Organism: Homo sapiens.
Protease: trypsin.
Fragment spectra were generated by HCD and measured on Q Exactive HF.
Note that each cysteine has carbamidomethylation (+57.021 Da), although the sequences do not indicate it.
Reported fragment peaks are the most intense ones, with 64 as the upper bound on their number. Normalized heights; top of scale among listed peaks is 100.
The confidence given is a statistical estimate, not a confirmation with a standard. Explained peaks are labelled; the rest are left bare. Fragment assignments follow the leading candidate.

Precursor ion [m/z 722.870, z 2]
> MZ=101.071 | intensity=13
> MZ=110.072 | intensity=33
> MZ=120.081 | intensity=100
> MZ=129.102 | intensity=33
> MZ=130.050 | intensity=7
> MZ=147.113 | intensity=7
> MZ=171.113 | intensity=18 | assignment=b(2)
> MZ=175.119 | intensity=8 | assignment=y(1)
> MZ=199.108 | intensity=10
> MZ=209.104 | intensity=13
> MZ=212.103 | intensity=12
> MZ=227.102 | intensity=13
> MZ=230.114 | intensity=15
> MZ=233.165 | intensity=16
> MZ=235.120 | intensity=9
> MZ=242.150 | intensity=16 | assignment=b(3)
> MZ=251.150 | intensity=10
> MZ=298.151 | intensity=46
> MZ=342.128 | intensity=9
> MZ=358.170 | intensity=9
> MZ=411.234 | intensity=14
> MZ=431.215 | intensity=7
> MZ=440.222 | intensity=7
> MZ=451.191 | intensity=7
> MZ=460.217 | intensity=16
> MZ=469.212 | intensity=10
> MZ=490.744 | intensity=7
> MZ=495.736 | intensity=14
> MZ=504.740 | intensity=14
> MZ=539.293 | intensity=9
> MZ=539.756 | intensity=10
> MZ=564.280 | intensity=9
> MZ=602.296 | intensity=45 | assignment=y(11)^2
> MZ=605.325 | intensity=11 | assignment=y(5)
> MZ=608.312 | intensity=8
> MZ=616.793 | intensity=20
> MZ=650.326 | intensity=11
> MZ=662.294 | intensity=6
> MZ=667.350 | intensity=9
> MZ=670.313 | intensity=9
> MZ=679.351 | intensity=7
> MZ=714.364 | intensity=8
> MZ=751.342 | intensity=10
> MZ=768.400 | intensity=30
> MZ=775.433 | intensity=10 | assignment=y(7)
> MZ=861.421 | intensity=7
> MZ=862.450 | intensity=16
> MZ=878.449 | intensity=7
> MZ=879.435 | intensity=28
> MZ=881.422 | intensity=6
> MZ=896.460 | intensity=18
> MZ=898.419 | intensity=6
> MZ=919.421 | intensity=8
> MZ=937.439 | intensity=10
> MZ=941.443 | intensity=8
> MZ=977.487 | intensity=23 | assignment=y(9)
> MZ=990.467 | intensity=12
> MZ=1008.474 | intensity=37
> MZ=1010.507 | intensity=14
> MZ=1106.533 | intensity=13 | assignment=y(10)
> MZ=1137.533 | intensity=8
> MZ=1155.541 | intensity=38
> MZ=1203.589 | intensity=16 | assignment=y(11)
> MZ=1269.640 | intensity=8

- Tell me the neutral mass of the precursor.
  Taking the proton mass 1.00728 off the m/z and then multiplying by 2 gives 1443.725 Da.

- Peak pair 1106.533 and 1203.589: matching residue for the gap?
  The distance between the peaks is 97.056, which fits the residue mass of proline (P), 97.053.

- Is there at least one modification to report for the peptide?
  Yes. On the peptide: deamidation on N6.

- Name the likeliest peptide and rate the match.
  LGAPEN(deam)SGISTLER
Confidence: 0.99

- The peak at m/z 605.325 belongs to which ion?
  The peak at m/z 605.325 is y(5): the last 5 residues (STLER), charge 1+.

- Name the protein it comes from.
  FERM, ARHGEF and pleckstrin domain-containing protein 1 (FARP1, Q9Y4F1), residues 14 to 27.

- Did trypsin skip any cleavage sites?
  Missed cleavages: none.

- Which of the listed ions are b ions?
  b2 and b3.